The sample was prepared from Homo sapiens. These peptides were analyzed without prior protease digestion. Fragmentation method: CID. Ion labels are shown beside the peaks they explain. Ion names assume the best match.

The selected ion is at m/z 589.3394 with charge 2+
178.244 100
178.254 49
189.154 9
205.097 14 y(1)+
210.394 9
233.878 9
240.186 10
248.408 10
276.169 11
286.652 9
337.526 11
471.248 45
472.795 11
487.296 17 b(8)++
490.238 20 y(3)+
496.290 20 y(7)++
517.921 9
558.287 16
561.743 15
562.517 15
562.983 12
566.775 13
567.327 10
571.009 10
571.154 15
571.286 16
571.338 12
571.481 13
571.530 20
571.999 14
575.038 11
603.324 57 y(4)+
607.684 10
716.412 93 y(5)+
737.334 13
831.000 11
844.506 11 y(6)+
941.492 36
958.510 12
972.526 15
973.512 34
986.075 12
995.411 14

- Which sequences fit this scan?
  VSFKLLERW
ID confidence: 0.99
Not ruled out: none in contention